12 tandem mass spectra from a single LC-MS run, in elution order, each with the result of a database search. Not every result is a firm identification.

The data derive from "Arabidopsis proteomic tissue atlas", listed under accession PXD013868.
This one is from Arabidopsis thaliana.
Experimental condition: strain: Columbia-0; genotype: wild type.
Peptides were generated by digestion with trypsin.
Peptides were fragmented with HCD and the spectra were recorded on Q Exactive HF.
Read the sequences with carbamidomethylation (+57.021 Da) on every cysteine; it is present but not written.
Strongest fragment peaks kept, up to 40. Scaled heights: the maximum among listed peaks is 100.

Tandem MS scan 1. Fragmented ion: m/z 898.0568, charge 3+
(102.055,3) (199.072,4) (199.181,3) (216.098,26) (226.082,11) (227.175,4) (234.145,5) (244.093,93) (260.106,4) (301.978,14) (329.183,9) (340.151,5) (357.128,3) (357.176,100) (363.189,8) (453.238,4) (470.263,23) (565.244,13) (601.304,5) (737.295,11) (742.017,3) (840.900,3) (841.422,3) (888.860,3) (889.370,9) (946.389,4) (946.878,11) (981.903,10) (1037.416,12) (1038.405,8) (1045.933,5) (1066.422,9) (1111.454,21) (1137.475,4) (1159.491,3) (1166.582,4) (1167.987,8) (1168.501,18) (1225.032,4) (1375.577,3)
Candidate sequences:
- NEILMQADSQADTHANSQGDSDESK at M+1 - 99%
Chemical formula: C105H167N33O48S
Interpreted peaks: 102.055 (immonium E); 199.181 (internal IL-CO); 216.098 (a2); 226.082 (b2-H2O); 227.175 (internal IL); 234.145 (y2); 244.093 (b2); 260.106 (internal MQ); 329.183 (a3); 340.151 (b3-NH3); 357.176 (b3); 363.189 (y3); 453.238 (b4-NH3); 470.263 (b4); 565.244 (y5); 601.304 (b5); 737.295 (y7); 888.860 (y17++); 946.389 (y18++); 981.903 (y19++); 1037.416 (y20-NH3++); 1045.933 (y20++); 1066.422 (y10); 1111.454 (y21++); 1137.475 (y11); 1159.491 (y22-NH3++); 1167.987 (y22++); 1375.577 (y13)

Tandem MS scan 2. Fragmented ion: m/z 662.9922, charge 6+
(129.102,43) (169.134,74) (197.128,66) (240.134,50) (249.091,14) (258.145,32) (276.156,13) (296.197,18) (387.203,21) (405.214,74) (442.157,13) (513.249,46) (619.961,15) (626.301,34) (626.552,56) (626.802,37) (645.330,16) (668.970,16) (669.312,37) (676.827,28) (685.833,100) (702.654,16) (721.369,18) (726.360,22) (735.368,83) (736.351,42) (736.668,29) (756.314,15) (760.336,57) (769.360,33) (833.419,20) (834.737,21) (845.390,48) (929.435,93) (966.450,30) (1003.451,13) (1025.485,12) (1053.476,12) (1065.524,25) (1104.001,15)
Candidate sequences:
- EKFPLGEKPGGDDVPVVTTM[+15.9949]PAPHSVEDHKPEEEEK at M+2 - 90%
Chemical formula: C173H268N44O61S
Interpreted peaks: 129.102 (y1-H2O); 169.134 (internal VP-CO); 197.128 (internal VP); 240.134 (b2-H2O); 249.091 (internal TM[+15.9949]); 258.145 (b2); 276.156 (y2); 296.197 (internal VPV); 387.203 (b3-H2O); 405.214 (b3); 442.157 (internal PGGDD); 513.249 (y8++); 619.961 (y16+++); 645.330 (internal PVVTTM[+15.9949]); 668.970 (y17+++); 676.827 (b13-H2O++); 685.833 (b13++); 702.654 (y18+++); 726.360 (b14-H2O++); 735.368 (b14++); 760.336 (y6); 769.360 (y20+++); 834.737 (y22+++); 845.390 (y14++); 929.435 (y16++); 1025.485 (y8); 1053.476 (y18++); 1104.001 (y19++)

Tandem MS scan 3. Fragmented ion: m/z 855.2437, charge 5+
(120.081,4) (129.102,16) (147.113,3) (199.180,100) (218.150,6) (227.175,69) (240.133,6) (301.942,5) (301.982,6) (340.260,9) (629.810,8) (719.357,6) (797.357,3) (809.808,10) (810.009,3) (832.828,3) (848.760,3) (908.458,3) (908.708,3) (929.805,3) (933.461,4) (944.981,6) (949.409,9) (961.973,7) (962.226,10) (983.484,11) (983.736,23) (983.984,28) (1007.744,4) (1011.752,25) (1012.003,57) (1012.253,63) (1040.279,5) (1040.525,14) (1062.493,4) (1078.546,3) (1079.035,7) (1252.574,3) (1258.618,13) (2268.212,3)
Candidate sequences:
- IILSDVTLENKKEEDTTGKPEEVSVEKPVIEEDQTEAK at M+2 - 55%
Interpreted peaks: 129.102 (y1-H2O); 147.113 (y1); 199.180 (a2); 218.150 (y2); 227.175 (b2); 340.260 (b3); 629.810 (y11++); 719.357 (y19+++); 949.409 (y8); 1062.493 (y9); 1078.546 (y19++); 1258.618 (y11)

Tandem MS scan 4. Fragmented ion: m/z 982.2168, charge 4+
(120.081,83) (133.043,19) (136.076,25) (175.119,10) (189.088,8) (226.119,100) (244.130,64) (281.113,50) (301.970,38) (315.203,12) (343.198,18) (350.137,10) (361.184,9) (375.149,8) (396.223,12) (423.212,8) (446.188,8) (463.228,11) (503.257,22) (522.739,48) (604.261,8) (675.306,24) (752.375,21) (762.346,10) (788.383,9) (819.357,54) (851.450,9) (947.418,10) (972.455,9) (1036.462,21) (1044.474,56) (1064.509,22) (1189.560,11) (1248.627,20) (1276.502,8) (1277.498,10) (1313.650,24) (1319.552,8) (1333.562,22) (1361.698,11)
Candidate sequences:
- GSVVAQGNPILGVHIYLHSDDVSM[+15.9949]VDCPQGSGDAAGER at M+2 - 85%
Chemical formula: C164H259N49O59S2
Interpreted peaks: 133.043 (immonium C(cam)); 136.076 (immonium Y); 175.119 (y1); 226.119 (b3-H2O); 244.130 (b3); 315.203 (a4); 343.198 (b4); 361.184 (y3); 396.223 (b5-H2O); 503.257 (y5); 522.739 (y11++); 675.306 (y7); 762.346 (y8); 819.357 (y9); 947.418 (y10); 1044.474 (y11)

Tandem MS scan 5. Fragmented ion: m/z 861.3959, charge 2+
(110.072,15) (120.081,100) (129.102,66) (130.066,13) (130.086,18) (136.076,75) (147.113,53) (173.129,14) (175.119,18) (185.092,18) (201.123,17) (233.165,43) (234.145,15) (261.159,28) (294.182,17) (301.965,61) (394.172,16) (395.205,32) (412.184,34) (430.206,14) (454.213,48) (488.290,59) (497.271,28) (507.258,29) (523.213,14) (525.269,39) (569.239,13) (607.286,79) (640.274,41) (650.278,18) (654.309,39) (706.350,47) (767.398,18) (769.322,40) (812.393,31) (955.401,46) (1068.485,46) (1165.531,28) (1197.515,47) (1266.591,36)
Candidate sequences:
- KN[-17.0265]GEIELWEADCFK - 70%
Interpreted peaks: 120.081 (immonium F); 129.102 (y1-H2O); 130.086 (y1-NH3); 147.113 (y1); 294.182 (y2); 394.172 (b4-H2O); 412.184 (b4); 454.213 (y3); 497.271 (a5); 507.258 (b5-H2O); 525.269 (b5); 569.239 (y4); 640.274 (y5); 654.309 (b6); 767.398 (b7); 769.322 (y6); 955.401 (y7); 1068.485 (y8); 1197.515 (y9)

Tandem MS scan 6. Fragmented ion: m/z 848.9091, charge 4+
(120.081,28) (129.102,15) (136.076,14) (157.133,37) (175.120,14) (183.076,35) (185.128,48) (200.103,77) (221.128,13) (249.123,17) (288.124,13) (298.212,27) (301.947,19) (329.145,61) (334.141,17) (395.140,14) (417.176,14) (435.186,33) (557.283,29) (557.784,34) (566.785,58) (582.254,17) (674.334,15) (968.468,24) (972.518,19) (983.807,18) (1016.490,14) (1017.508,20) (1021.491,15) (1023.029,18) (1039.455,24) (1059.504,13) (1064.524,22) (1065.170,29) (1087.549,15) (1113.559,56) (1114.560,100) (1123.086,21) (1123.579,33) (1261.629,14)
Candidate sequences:
- AQEIAFTSHQDNISDAAMLENVDHIIHQSR at M+2 - 45%
- AQEIAFTSHQDN[+0.9840]ISDAAMLENVDHIIHQSR at M+1 - 10%
The extra dalton could be deamidation or an isotope peak.
Interpreted peaks under the best match: 120.081 (immonium F); 175.120 (y1); 183.076 (b2-NH3); 200.103 (b2); 329.145 (b3); 674.334 (y11++); 968.468 (y17++); 983.807 (y26+++); 1016.490 (y18-NH3++); 1021.491 (y27+++); 1064.524 (y28+++); 1087.549 (y9-NH3)

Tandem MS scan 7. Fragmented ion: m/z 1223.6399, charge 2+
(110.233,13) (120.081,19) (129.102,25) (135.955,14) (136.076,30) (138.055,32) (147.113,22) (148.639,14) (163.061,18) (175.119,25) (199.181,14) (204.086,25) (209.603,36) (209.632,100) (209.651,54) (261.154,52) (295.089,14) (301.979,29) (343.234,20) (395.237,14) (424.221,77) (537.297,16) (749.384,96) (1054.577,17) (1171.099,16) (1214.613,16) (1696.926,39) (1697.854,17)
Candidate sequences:
- KLTPTLLEDIDESQLPDIYGGK at M+1 - 90%
Chemical formula: C109H177N25O38
Interpreted peaks: 129.102 (y1-H2O); 136.076 (immonium Y); 147.113 (y1); 261.154 (y3); 343.234 (b3); 424.221 (y4); 537.297 (y5); 749.384 (y7); 1214.613 (parent-NH3++); 1696.926 (b15)

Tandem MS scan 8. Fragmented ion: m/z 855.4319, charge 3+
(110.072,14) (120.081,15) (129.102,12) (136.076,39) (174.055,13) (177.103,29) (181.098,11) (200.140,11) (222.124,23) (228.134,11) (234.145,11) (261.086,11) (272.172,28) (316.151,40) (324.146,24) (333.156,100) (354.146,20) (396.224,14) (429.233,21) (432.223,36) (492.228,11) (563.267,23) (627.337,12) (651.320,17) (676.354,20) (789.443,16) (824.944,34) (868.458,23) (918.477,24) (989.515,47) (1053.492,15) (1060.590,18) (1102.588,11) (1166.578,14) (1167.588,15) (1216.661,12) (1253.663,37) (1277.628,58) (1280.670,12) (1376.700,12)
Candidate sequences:
- YWMSFLSPLGQPTQIEYHIPR at M+1 - 60%
Interpreted peaks: 110.072 (immonium H); 120.081 (immonium F); 136.076 (immonium Y); 272.172 (y2); 396.224 (internal PLGQ); 627.337 (y10++); 824.944 (y14++); 868.458 (y15++); 1253.663 (y10)

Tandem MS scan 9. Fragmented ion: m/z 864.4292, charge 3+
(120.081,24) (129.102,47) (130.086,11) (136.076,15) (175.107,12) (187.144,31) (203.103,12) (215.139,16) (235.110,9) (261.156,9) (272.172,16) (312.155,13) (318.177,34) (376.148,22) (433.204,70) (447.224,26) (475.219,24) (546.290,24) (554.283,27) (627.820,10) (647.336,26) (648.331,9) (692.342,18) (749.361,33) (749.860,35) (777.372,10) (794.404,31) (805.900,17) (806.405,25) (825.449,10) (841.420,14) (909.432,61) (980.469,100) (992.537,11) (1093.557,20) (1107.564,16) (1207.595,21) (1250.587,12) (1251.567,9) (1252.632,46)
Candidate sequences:
- TTKPHAGWIDFENIADFTLN[+0.9840]GNK at M+1 - 90%
Chemical formula: C117H172N30O37
Interpreted peaks: 120.081 (immonium F); 129.102 (y1-H2O); 130.086 (y1-NH3); 175.107 (a2); 187.144 (internal TL-CO); 203.103 (b2); 215.139 (internal TL); 261.156 (y2); 318.177 (y3); 433.204 (y4); 447.224 (internal IADF); 546.290 (y5); 554.283 (b10++); 627.820 (b11++); 647.336 (y6); 692.342 (b12++); 749.361 (b13++); 749.860 (b13++ M+1); 777.372 (y7-NH3); 794.404 (y7); 805.900 (b14++); 806.405 (b14++ M+1); 841.420 (b15++); 909.432 (y8); 980.469 (y9); 992.537 (b9); 1093.557 (y10); 1107.564 (b10); 1207.595 (y11)

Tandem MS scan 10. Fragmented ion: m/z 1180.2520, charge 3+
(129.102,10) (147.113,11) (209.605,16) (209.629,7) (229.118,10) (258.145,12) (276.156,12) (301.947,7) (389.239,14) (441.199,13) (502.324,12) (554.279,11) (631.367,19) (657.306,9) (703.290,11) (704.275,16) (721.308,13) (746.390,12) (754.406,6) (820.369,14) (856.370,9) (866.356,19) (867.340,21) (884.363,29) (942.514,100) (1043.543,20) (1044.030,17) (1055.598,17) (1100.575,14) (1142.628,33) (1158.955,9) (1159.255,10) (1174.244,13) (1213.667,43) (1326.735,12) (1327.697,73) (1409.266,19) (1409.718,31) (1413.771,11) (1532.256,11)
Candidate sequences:
- LGM[+15.9949]GTNMYPSSALLGQDKDESIASLPVDELIEK at M+1 - 45%
- LGMGTNM[+15.9949]YPSSALLGQDKDESIASLPVDELIEK at M+1 - 40%
Positional isomers that this scan does not fully resolve.
Interpreted peaks under the best match: 129.102 (y1-H2O); 147.113 (y1); 258.145 (y2-H2O); 276.156 (y2); 389.239 (y3); 441.199 (internal PVDE); 502.324 (y4); 554.279 (internal PVDEL); 631.367 (y5); 657.306 (b7-CH4SO); 703.290 (b7-H2O); 704.275 (b7-NH3); 721.308 (b7); 746.390 (y6); 820.369 (b8-CH4SO); 856.370 (a8); 866.356 (b8-H2O); 867.340 (b8-NH3); 884.363 (b8); 942.514 (y8); 1043.543 (y19++); 1055.598 (y9); 1142.628 (y10); 1174.244 (parent-NH3+++); 1213.667 (y11); 1326.735 (y12); 1327.697 (y25++); 1413.771 (y13)

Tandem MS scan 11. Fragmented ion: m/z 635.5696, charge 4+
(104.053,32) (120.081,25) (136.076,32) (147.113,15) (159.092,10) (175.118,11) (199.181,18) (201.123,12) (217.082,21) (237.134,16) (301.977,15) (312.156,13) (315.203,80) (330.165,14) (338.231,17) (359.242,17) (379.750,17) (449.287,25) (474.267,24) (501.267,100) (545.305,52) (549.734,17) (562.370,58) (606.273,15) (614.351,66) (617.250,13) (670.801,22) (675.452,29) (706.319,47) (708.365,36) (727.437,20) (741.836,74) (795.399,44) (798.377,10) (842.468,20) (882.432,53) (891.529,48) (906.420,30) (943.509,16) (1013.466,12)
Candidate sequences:
- TDREDVHMNIEAALTDLIGEPAK at M+1 - 99%
Chemical formula: C107H176N30O39S
Interpreted peaks: 104.053 (immonium M); 147.113 (y1); 201.123 (y2-NH3); 217.082 (b2); 237.134 (internal VH); 312.156 (internal LTD-H2O); 315.203 (y3); 330.165 (internal LTD); 501.267 (y5); 549.734 (b9++); 606.273 (b10++); 614.351 (y6); 617.250 (b5); 670.801 (b11++); 706.319 (b12++); 727.437 (y7); 741.836 (b13++); 798.377 (b14++); 842.468 (y8); 906.420 (b16++); 943.509 (y9)

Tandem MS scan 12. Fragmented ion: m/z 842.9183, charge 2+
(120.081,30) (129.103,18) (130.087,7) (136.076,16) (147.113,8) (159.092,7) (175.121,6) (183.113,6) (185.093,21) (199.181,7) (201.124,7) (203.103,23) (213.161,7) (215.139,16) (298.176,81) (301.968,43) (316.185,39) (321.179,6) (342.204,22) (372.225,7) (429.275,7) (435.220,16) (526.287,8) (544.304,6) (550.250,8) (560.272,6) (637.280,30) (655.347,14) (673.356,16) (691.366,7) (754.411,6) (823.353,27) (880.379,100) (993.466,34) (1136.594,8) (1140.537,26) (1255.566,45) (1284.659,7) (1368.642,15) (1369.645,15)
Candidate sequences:
- TTLLDFIGWSDNSSK at M+1 - 99%
Chemical formula: C75H114N18O26
Interpreted peaks: 120.081 (immonium F); 129.103 (y1-H2O); 130.087 (y1-NH3); 147.113 (y1); 159.092 (immonium W); 185.093 (b2-H2O); 203.103 (b2); 215.139 (internal TL); 298.176 (b3-H2O); 316.185 (b3); 321.179 (y3); 342.204 (internal LLD); 429.275 (b4); 435.220 (y4); 526.287 (b5-H2O); 544.304 (b5); 550.250 (y5); 637.280 (y6); 673.356 (b6-H2O); 691.366 (b6); 823.353 (y7); 880.379 (y8); 993.466 (y9); 1140.537 (y10); 1255.566 (y11); 1368.642 (y12); 1369.645 (y12 M+1)